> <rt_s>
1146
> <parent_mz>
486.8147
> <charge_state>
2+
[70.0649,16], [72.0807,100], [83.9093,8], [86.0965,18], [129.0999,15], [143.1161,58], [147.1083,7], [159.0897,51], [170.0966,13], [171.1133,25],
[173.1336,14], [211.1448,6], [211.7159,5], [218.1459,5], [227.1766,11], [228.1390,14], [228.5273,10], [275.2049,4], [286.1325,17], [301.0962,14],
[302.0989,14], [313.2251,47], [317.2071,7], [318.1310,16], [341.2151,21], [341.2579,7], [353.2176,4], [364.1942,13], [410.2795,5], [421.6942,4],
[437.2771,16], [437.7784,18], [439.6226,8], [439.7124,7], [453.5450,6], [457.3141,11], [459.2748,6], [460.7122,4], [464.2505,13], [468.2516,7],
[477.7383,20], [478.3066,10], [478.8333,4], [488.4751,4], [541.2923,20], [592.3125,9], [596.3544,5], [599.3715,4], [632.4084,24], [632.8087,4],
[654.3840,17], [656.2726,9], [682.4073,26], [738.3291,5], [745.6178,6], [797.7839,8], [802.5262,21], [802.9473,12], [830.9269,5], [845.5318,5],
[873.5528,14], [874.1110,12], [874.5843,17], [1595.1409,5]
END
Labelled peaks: 275.2049 -> y2, 632.4084 -> y5, 802.5262 -> y7, 873.5528 -> y8, 437.2771 -> y8^2+, 171.1133 -> b2, 341.2151 -> b4, 129.0999 -> y1-H2O, 143.1161 -> a2, 478.3066 -> p-NH3^2+, 70.0649 -> immonium P, 72.0807 -> immonium V, 86.0965 -> immonium L/I, 437.7784 -> y8^2+ isotope
Proposed sequence: VAGLPLFKK
P(correct): 0.90
Elemental formula: C48H81N11O10; Monoisotopic mass: 971.6168 Da; Precursor error: -2.0 ppm; Precursor neutral mass: 971.615 Da; Order taken from the database: G3-L4, P5-F7

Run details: The material is from Equus caballus. Experimental condition: material: spermatozoa; method: reversed-phase UHPLC, positive ESI, Q-TOF, auto MS/MS, label-free. Protease for the digest: trypsin. Fragmentation by CID.